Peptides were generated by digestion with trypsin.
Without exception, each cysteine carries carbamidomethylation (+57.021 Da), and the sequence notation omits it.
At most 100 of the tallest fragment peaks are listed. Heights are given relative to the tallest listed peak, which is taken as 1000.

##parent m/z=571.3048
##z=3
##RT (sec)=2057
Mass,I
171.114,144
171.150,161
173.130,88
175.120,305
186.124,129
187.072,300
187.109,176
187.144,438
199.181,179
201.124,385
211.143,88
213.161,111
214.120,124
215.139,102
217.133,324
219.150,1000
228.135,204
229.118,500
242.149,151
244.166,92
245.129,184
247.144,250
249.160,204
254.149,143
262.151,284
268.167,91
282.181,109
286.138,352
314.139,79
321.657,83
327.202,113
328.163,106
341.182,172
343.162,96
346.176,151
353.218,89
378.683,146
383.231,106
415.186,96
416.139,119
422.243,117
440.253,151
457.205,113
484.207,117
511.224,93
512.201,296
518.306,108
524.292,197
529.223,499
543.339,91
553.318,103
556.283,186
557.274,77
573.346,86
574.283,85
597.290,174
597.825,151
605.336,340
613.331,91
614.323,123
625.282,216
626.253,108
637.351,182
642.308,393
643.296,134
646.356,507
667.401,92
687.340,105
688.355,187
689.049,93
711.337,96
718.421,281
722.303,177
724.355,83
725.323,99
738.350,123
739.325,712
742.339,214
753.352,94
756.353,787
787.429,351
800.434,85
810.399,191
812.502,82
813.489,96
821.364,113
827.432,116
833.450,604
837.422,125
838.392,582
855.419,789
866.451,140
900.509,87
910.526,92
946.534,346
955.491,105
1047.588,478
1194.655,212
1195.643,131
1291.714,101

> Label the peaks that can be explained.
y1+	175.120
y4+	518.306
y5+	605.336
y6+	718.421
y7+	833.450
y8+	946.534
y9+	1047.588
y9++	524.292
y10+	1194.655
y10++	597.825
y11+	1291.714
y11++	646.356
b2+	247.144
y11-H2O++	637.351
a2+	219.150
internal PFT	346.176

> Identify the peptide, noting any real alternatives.
FVSSPFTLDLSNTKR
Est. probability: 99%
Lower-ranked matches: nothing close

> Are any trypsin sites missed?
1 in total, after K14.

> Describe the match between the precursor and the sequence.
Calc. m/z 571.3053, error -0.9 ppm.

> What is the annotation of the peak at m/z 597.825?
m/z 597.825 represents y10++, namely the last 10 residues (FTLDLSNTKR), charge 2+.

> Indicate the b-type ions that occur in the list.
b2.